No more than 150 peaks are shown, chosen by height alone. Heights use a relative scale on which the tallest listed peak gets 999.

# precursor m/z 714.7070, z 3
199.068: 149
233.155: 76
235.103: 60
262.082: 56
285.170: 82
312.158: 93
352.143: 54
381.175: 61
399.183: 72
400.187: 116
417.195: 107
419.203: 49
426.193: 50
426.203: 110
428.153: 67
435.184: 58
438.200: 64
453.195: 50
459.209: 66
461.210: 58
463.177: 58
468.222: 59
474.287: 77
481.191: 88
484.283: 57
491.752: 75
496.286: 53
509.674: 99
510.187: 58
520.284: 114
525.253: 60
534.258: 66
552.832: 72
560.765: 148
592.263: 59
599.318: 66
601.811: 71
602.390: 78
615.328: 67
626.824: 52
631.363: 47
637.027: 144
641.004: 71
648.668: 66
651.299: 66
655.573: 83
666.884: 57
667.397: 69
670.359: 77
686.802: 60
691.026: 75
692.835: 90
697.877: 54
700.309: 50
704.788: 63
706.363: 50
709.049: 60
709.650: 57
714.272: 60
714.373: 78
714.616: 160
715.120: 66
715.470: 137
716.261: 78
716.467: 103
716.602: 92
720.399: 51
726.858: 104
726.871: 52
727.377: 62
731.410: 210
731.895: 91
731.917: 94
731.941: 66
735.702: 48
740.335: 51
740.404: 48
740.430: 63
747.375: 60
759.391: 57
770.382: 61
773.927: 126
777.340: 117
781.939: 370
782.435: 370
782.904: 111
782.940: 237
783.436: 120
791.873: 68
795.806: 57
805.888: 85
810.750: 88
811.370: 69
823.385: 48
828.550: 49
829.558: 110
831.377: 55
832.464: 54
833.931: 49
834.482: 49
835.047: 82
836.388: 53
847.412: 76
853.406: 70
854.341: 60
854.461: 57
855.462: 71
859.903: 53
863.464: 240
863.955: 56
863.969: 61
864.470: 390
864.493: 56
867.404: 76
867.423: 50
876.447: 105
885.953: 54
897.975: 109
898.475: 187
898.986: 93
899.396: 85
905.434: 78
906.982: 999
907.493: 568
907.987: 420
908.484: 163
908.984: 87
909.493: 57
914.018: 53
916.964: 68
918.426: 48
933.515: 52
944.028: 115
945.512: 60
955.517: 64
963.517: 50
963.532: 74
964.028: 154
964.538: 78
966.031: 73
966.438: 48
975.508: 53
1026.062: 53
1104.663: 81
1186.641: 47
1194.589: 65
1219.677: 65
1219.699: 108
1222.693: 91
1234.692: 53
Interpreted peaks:
b2-H2O	199.07
b3-H2O	312.16
b4-H2O	399.18
b4	417.20
int TELD	459.21
y4	474.29
int SYTE	481.19
y9++	552.83
y5	602.39
y11++	666.88
parent-NH3+++	709.05
y12++	731.41
y12++ M+1	731.92
y13++	781.94
y13++ M+1	782.44
y13++ M+2	782.94
y13++ M+3	783.44
y7	828.55
y14-H2O++	854.46
y14++	863.46
y14++ M+1	863.97
y15-H2O++	897.98
y15-NH3++	898.48
b8-H2O	905.43
y15++	906.98
y16++	963.53
y16++ M+1	964.03
y16++ M+2	964.54
y9	1104.66
y10	1219.70
Best candidate: DTISYTELDFELIKVEVK, probability 99%
Modified residues: none
Formula: C98H156N20O33
Precursor error: -7.1 ppm
Bonds covered: 11 of 17
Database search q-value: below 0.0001
Observed mass: 2141.099 Da
Order taken from the database: D1-T2, F10-E11, V15-K18

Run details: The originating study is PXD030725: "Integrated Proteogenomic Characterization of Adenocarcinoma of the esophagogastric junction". Sample origin: Homo sapiens. The protease used was trypsin. The experiment used autoflex as its mass spectrometer.